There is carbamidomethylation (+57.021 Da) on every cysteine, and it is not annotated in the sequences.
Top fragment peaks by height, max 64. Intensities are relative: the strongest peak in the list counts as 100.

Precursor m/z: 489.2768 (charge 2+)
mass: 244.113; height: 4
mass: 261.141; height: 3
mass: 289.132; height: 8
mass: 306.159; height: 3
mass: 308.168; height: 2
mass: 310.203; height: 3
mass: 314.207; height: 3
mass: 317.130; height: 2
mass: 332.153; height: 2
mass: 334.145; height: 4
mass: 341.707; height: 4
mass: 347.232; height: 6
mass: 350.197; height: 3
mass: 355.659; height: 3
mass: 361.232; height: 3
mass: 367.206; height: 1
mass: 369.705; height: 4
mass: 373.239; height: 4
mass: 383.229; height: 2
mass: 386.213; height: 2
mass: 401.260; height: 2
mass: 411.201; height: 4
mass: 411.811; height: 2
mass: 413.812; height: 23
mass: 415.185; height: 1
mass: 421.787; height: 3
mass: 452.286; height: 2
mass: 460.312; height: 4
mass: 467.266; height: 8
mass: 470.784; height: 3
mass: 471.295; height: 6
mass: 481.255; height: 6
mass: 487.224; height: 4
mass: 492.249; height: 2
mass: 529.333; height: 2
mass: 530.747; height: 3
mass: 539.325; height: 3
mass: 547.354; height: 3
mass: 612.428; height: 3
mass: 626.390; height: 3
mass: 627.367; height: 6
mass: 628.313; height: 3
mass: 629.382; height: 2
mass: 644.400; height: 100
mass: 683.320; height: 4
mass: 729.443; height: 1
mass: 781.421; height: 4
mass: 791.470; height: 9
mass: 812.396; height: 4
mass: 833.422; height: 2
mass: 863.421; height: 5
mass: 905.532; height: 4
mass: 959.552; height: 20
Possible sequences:
* WFPSLSLK | almost certain
PTMs: none
Calculated monoisotopic mass: 976.5382 Da
Error: +0.9 ppm
Explained intensity: 44%
Bond coverage: 5 of 7
Assigned peaks:
mass: 244.113; height: 4; label: ?
mass: 261.141; height: 3; label: ?
mass: 289.132; height: 8; label: ?
mass: 306.159; height: 3; label: a2
mass: 308.168; height: 2; label: ?
mass: 310.203; height: 3; label: ?
mass: 314.207; height: 3; label: int(LSL)
mass: 317.130; height: 2; label: ?
mass: 332.153; height: 2; label: ?
mass: 334.145; height: 4; label: ?
mass: 341.707; height: 4; label: ?
mass: 347.232; height: 6; label: y3
mass: 350.197; height: 3; label: ?
mass: 355.659; height: 3; label: ?
mass: 361.232; height: 3; label: ?
mass: 367.206; height: 1; label: ?
mass: 369.705; height: 4; label: ?
mass: 373.239; height: 4; label: ?
mass: 383.229; height: 2; label: ?
mass: 386.213; height: 2; label: ?
mass: 401.260; height: 2; label: ?
mass: 411.201; height: 4; label: ?
mass: 411.811; height: 2; label: ?
mass: 413.812; height: 23; label: ?
mass: 415.185; height: 1; label: ?
mass: 421.787; height: 3; label: ?
mass: 452.286; height: 2; label: ?
mass: 460.312; height: 4; label: y4
mass: 467.266; height: 8; label: ?
mass: 470.784; height: 3; label: ?
mass: 471.295; height: 6; label: ?
mass: 481.255; height: 6; label: ?
mass: 487.224; height: 4; label: ?
mass: 492.249; height: 2; label: ?
mass: 529.333; height: 2; label: y5-H2O
mass: 530.747; height: 3; label: ?
mass: 539.325; height: 3; label: ?
mass: 547.354; height: 3; label: y5
mass: 612.428; height: 3; label: ?
mass: 626.390; height: 3; label: y6-H2O
mass: 627.367; height: 6; label: y6-NH3
mass: 628.313; height: 3; label: ?
mass: 629.382; height: 2; label: ?
mass: 644.400; height: 100; label: y6
mass: 683.320; height: 4; label: ?
mass: 729.443; height: 1; label: ?
mass: 781.421; height: 4; label: ?
mass: 791.470; height: 9; label: y7
mass: 812.396; height: 4; label: ?
mass: 833.422; height: 2; label: ?
mass: 863.421; height: 5; label: ?
mass: 905.532; height: 4; label: ?
mass: 959.552; height: 20; label: ?

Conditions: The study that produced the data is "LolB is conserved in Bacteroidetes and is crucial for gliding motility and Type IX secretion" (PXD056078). The sample under study is from Flavobacterium johnsoniae. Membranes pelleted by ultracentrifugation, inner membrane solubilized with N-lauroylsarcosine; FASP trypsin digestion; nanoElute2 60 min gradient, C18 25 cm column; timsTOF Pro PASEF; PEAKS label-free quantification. Proteolytic enzyme: trypsin. Measurements were performed with timsTOF Pro as the instrument.